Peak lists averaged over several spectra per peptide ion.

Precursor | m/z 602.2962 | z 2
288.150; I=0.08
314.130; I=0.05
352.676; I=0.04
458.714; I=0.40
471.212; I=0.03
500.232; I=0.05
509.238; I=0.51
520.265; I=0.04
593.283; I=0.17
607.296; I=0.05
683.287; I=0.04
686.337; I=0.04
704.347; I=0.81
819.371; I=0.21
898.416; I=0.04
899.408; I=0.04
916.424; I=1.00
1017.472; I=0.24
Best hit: SVTPDPSNTASK - secure
Theoretical neutral mass: 1202.5779 Da
Bonds covered: 7 of 11
Order not fixed by the main ion series: S1-V2, N8-T9, A10-K12
Marked peaks: 916.424 [y9+], 704.347 [y7+], 509.238 [y10++], 458.714 [y9++], 1017.472 [y10+], 819.371 [y8+], 593.283 [parent-H2O++], 288.150 [b3+], 607.296 [y6+], 314.130 [TPD internal], 500.232 [b5+], 520.265 [y5+], 686.337 [y7-H2O+], 352.676 [y7++], 898.416 [y9-H2O+], 899.408 [b9+], 471.212 [PSNTA internal]

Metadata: Origin (species): Zea mays. Frag. method: CID.